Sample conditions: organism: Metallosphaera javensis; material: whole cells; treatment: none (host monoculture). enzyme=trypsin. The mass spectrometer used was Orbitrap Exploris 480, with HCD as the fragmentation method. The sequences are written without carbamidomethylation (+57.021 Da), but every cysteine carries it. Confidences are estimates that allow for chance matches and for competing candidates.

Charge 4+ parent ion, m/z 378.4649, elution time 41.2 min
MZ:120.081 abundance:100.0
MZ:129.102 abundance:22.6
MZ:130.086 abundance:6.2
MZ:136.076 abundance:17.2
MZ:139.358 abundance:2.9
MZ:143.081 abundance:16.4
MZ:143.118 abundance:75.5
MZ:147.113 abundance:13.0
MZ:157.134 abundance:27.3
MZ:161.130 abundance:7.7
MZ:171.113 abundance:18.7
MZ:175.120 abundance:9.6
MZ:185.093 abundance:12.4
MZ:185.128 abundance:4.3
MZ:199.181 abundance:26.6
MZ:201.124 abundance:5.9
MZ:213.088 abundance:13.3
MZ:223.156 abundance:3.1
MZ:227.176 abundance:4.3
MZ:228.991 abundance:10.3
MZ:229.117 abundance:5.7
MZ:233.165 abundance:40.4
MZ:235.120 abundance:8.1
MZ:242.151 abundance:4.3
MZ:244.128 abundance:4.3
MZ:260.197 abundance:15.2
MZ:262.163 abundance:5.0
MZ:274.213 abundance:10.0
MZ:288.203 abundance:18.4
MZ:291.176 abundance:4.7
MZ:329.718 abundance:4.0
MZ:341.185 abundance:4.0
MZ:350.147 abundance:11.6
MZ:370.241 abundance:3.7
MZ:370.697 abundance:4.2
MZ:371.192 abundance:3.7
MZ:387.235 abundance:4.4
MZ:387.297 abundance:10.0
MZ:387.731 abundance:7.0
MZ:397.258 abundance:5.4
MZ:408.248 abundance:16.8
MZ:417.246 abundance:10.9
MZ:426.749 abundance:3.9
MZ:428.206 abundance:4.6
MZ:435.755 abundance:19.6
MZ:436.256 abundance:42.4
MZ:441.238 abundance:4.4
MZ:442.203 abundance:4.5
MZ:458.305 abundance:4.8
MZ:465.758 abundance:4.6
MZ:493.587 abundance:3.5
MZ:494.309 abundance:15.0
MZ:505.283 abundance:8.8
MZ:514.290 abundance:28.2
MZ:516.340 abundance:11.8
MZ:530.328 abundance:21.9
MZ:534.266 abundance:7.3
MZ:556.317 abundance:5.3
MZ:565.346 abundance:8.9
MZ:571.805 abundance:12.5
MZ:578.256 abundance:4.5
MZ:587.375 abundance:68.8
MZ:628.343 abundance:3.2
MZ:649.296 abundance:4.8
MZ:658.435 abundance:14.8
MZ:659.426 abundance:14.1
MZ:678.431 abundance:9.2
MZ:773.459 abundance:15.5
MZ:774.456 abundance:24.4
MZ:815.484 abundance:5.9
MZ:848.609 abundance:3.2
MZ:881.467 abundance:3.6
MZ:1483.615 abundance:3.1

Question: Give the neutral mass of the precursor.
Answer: In daltons, 1509.830, from (m/z − 1.00728) × 4.

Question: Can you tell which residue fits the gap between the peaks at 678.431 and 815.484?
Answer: For a gap of 137.053, the match is histidine (H), with residue mass 137.059.

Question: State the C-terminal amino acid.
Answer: K (lysine).

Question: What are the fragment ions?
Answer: 514.290 y9++, 129.102 y1-H2O, 408.248 y7++, 143.081 b2, 260.197 y2, 494.309 y4, 147.113 y1, 571.805 y10++, 678.431 y6, 565.346 y5, 505.283 y9-H2O++, 130.086 y1-NH3, 815.484 y7, 397.258 y3, 465.758 y8++, 628.343 y11++

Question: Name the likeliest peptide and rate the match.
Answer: AAIIDPDHLAPHLK
Assignment confidence: confident
Also possible: none

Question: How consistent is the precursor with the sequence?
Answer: From the calculated m/z, 378.4649, an error of +0.1 ppm follows.

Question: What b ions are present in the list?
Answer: b2.